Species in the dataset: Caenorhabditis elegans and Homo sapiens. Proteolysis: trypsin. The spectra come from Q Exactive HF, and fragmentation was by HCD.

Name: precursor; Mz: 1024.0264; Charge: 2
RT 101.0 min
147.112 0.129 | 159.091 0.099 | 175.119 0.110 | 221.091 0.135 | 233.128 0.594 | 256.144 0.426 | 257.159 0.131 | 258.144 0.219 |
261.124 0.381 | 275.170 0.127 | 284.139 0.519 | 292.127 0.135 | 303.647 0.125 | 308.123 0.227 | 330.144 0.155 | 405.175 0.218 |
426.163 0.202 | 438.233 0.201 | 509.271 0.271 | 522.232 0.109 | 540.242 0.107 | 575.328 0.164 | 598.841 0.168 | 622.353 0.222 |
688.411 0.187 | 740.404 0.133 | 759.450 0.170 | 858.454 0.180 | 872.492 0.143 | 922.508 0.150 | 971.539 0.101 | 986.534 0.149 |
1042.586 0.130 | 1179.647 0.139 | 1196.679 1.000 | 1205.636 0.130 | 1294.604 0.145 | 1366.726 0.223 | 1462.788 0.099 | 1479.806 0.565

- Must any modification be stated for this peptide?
  No, none.

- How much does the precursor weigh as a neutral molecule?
  Using (m/z − 1.00728) × 2, the mass is 2046.038 Da.

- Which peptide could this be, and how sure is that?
  YGSPYPWPLNHILAYQK - 99%

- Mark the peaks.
    147.112 y1
  159.091 immonium W
  221.091 b2
  233.128 PY-28 internal
  256.144 PW-28 internal
  257.159 y2-18
  258.144 y2-17
  261.124 PY internal
  275.170 y2
  284.139 PW internal
  292.127 YQ internal
  308.123 b3
  405.175 b4
  438.233 y3
  509.271 y4
  575.328 PLNHI internal
  598.841 y10^2
  622.353 y5
  688.411 PLNHIL internal
  740.404 y12^2
  872.492 y7
  986.534 y8
  1179.647 y10-17
  1196.679 y10
  1294.604 b11-18
  1462.788 y12-17
  1479.806 y12

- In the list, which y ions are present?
  y1, y2, y3, y4, y5, y7, y8, y10 and y12.

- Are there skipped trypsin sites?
  No missed cleavages.

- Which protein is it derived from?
  Metaxin-2 (MTX2, O75431, Homo sapiens), residues 145 to 161.